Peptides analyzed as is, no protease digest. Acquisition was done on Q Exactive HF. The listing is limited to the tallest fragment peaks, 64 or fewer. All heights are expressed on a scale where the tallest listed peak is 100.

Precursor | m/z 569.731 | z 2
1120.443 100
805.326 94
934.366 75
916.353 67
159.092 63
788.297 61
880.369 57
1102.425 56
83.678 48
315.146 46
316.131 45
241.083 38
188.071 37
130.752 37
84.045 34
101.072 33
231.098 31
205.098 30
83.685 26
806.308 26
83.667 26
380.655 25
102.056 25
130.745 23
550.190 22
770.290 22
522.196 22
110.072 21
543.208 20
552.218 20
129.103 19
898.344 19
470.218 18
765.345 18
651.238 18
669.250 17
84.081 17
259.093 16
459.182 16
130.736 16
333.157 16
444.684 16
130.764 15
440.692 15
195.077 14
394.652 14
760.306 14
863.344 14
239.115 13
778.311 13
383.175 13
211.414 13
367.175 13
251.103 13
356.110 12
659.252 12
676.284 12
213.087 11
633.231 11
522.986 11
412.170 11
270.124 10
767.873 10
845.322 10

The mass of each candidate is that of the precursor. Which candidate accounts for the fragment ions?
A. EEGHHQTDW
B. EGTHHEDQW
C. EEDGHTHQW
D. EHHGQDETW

Option C. Count the b and y ions that match: 6 for A, 4 for B, 11 for C and 3 for D.

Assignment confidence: 99%
What each peak is: imm(E-H2O) 84.045, imm(Q) 101.072, a(1) 102.056, imm(H) 110.072, imm(W) 159.092, y(1) 205.098, a(2) 231.098, int. HT 239.115, b(2)-H2O 241.083, b(2) 259.093, y(2)-H2O 315.146, y(2)-NH3 316.131, y(2) 333.157, b(3)-H2O 356.110, int. THQ 367.175, y(6)++ 383.175, b(7)-H2O++ 394.652, y(7)++ 440.692, y(3) 470.218, b(5)-H2O 550.190, b(6)-H2O 651.238, b(6) 669.250, y(6) 765.345, a(7) 778.311, b(7)-H2O 788.297, b(7) 806.308, y(7)-NH3 863.344, y(7) 880.369, b(8)-H2O 916.353, b(8) 934.366